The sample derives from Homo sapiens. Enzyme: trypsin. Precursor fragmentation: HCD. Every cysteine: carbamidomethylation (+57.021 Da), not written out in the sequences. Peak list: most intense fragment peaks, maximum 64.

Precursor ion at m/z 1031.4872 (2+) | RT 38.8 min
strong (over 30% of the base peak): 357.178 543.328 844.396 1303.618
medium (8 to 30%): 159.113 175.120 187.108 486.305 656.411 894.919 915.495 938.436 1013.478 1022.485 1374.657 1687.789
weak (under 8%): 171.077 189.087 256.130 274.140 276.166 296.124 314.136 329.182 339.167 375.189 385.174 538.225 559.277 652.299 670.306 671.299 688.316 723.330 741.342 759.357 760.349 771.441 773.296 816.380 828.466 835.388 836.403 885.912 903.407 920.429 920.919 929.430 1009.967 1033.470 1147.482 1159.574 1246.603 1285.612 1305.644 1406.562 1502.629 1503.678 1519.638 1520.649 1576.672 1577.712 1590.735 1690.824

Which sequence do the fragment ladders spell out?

For precursor m/z 1031.4872 and charge 2+: neutral mass 2060.960 Da.

y ladder from the C-terminus, baseline water + proton = 19.018:
y1 175.120: +156.102 = R
y2 276.166: +101.046 = T
y4 486.305: +210.139 = a gap, perhaps L/I + P
y5 543.328: +57.023 = G
y6 656.411: +113.083 = L/I
y7 771.441: +115.030 = D
y8 828.466: +57.025 = G
y9 915.495: +87.029 = S
y11 1159.574: +244.079 = a gap, perhaps D + E, or M(+15.99) + P
y12 1246.603: +87.029 = S
y13 1303.618: +57.015 = G
y14 1374.657: +71.039 = A
y16 1590.735: +216.078 = a gap, perhaps D + T, or E + S
y17 1687.789: +97.054 = P
Whole peptide (MH+) minus the last y ion: 374.18 = a gap, not read here

For the b series, read from the N-terminus and start from a proton (1.007):
b2 187.108: +186.101 = a gap, perhaps S + V
b3 274.140: +87.032 = S
b4 375.189: +101.049 = T
b6 559.277: +184.088 = a gap, perhaps P + S
b7 688.316: +129.039 = E
b8 759.357: +71.041 = A
b9 816.380: +57.023 = G
b10 903.407: +87.027 = S
b12 1147.482: +244.075 = a gap, perhaps D + E, or M(+15.99) + P
b(n) 1406.562: +259.080 = a gap, perhaps C(+57.02) + V, or M + Q
b(n) 1519.638: +113.076 = L/I
b(n) 1576.672: +57.034 = G

Joining the ladders at b 559.277 and y 1590.735: 87.04 = S

So far the sequence reads [186.101 Da]STPSEAGS[244.075 Da]SGDLG[210.139 Da]TR, with masses in place of the unread parts. Leu and Ile weigh the same, so both are written L.

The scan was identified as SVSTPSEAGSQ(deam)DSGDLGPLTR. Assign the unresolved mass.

186.101: SV, 186.100 by calculation
244.075: Q(deam)D, 244.070 by calculation
210.139: PL, 210.137 by calculation
Total: 2060.950 Da calculated, 2060.960 Da from the precursor.

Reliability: 99%
Peak labels: 159.11 [a(2)], 171.08 [int. ST-H2O], 175.12 [y(1)], 187.11 [b(2)], 189.09 [int. ST], 256.13 [b(3)-H2O], 274.14 [b(3)], 276.17 [y(2)], 296.12 [int. PSE-H2O], 314.14 [int. PSE], 357.18 [b(4)-H2O], 375.19 [b(4)], 385.17 [int. PSEA], 486.31 [y(4)], 543.33 [y(5)], 559.28 [b(6)], 656.41 [y(6)], 670.31 [b(7)-H2O], 688.32 [b(7)], 741.34 [b(8)-H2O], 759.36 [b(8)], 771.44 [y(7)], 816.38 [b(9)], 828.47 [y(8)], 835.39 [y(17)-H2O 2+], 844.40 [y(17) 2+], 885.91 [y(18)-H2O 2+], 894.92 [y(18) 2+], 903.41 [b(10)], 915.50 [y(9)], 929.43 [y(19)-H2O 2+], 938.44 [y(19) 2+], 1022.49 [p-H2O 2+], 1147.48 [b(12)], 1159.57 [y(11)], 1246.60 [y(12)], 1285.61 [y(13)-H2O], 1303.62 [y(13)], 1374.66 [y(14)], 1406.56 [b(15)], 1502.63 [b(16)-NH3], 1503.68 [y(15)], 1519.64 [b(16)], 1520.65 [b(16) iso1], 1576.67 [b(17)], 1590.74 [y(16)], 1687.79 [y(17)]